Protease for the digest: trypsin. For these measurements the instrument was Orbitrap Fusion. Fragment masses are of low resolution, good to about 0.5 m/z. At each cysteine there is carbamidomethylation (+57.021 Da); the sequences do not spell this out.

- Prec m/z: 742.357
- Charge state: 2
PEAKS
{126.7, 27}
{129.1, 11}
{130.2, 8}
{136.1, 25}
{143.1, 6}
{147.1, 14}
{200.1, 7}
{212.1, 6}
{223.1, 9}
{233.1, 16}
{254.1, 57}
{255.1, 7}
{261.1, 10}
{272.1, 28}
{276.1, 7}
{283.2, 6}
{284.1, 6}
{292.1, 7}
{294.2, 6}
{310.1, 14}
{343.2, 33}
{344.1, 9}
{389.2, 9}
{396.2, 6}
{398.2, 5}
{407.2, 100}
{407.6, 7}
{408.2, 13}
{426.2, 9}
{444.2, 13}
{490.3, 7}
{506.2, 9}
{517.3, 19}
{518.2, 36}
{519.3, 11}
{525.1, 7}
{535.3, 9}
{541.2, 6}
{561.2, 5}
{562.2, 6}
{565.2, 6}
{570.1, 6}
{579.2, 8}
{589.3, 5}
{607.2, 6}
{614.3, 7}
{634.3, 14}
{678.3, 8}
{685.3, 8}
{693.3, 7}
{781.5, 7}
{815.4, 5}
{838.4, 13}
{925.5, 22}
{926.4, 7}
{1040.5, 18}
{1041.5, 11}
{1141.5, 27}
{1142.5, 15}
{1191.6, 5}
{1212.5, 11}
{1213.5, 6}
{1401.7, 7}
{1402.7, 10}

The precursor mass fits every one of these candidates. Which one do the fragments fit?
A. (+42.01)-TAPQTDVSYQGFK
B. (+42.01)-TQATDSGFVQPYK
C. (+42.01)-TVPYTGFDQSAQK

Option: B; peptide: (+42.01)-TQATDSGFVQPYK. b and y ions with a match: 3 for A, 15 for B and 2 for C.

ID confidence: almost certain
Peaks accounted for: 129.1 y1-H2O+ | 136.1 imm. Y | 147.1 y1+ | 254.1 b2-H2O+ | 272.1 b2+ | 292.1 y2-H2O+ | 310.1 y2+ | 343.2 b3+ | 389.2 y3-H2O+ | 407.2 y3+ | 426.2 b4-H2O+ | 444.2 b4+ | 517.3 y4-H2O+ | 518.2 y4-NH3+ | 519.3 y4-NH3+ iso1 | 535.3 y4+ | 541.2 b5-H2O+ | 562.2 y10-H2O++ | 634.3 y5+ | 685.3 b7-H2O+ | 781.5 y6+ | 838.4 y7+ | 925.5 y8+ | 926.4 y8+ iso1 | 1040.5 y9+ | 1041.5 y9+ iso1 | 1141.5 y10+ | 1142.5 y10+ iso1 | 1212.5 y11+ | 1213.5 y11+ iso1